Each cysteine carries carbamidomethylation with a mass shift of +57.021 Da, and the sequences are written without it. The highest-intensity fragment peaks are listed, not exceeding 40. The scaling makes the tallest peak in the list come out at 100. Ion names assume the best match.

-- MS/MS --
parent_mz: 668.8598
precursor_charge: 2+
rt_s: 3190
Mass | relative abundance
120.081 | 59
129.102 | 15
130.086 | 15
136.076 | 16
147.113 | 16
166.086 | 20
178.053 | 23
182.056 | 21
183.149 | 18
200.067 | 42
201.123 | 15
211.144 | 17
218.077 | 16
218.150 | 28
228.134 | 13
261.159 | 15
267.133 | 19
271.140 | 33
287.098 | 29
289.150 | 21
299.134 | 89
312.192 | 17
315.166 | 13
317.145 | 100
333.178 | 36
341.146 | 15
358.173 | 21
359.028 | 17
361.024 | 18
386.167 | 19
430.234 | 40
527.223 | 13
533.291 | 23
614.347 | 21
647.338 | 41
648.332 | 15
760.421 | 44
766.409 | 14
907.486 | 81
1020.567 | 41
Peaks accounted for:
147.113 → y1 +K
218.150 → y2 +A
333.178 → y3 +D
533.291 → y5 +SL
647.338 → y6 +N
760.421 → y7 +L
907.486 → y8 +F
1020.567 → y9 +L
218.077 → b2 +[+43.0058]-SS
317.145 → b3 +V
430.234 → b4 +L
129.102 → y1-H2O
130.086 → y1-NH3
201.123 → y2-NH3
315.166 → y3-H2O
200.067 → b2-H2O
299.134 → b3-H2O
289.150 → a3
228.134 → internal LN
261.159 → internal LF
120.081 → imm. F
Peptide call: [+43.0058]-SSVLFLNSLDAK
Estimated confidence: 90%
Other candidates: -
Mods: carbamylation on the N-terminus
Precursor mass error: +1.2 ppm
Cleavages seen: 9 of 11
Organism: Mus musculus
Precursor neutral mass: 1335.705 Da
Stretches of unproven order: S1-S2, S8-L9

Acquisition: The sample was taken from Mus musculus. The study looks for ubiquitination-system proteins that bind MeCP2 as mouse fibroblasts re-enter the cell cycle. Cells were serum-starved for 36 hours, then stimulated with serum for 3 or 9 hours, and MeCP2 was immunoprecipitated, with IgG as the negative control, before mass spectrometry. Experimental condition: strain: NIH3T3; material: cells; time: 9 hours. The sample was digested using trypsin. Spectra were acquired on Q Exactive.